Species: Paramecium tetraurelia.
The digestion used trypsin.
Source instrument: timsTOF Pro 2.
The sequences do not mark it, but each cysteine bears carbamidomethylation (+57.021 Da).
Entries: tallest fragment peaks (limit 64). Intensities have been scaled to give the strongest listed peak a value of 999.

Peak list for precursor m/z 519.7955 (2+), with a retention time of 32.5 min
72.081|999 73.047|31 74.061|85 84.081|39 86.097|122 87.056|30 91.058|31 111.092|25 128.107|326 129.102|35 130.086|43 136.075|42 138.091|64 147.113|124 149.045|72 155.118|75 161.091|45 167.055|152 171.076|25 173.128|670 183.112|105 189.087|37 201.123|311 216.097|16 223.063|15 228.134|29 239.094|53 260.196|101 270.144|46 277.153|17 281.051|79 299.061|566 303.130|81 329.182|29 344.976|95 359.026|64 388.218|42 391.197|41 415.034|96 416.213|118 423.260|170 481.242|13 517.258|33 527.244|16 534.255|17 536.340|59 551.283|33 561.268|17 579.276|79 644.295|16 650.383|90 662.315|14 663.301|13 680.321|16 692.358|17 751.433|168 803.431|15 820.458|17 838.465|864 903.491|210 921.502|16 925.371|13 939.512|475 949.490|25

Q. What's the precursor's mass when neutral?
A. That works out to 1037.576 Da: (m/z − 1.00728) × 2.

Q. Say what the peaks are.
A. y(1) +K = 147.113, y(2) +L = 260.196, y(3) +Y = 423.260, y(4) +L = 536.340, y(5) +N = 650.383, y(6) +T = 751.433, y(7) +S = 838.465, y(8) +T = 939.512, b(2) +VT = 201.123, y(1)-H2O = 129.102, y(1)-NH3 = 130.086, y(7)-H2O = 820.458, y(8)-H2O = 921.502, b(2)-H2O = 183.112, b(3)-H2O = 270.144, a(2) = 173.128, TS-CO internal = 161.091, TS-H2O internal = 171.076, TS internal = 189.087, TN internal = 216.097, NL internal = 228.134, LY internal = 277.153, STN internal = 303.130, TNL internal = 329.182, NLY internal = 391.197, STNL internal = 416.213, imm V = 72.081, imm T = 74.061, imm K-NH3 = 84.081, imm L/I = 86.097, imm N = 87.056, imm Y = 136.075

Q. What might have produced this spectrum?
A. VTSTNLYLK
Estimated probability: 99%
Competing matches: none close

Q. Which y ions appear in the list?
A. y1, y2, y3, y4, y5, y6, y7 and y8.

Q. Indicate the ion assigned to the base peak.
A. For m/z 72.081, the assignment is imm V: the immonium ion of valine.

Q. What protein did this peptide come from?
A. MORN repeat-containing protein 3 (GSPATT00004104001, A0ED68), residues 314 to 322 (not unique: other genes encoding it, 4).

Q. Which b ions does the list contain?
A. b2.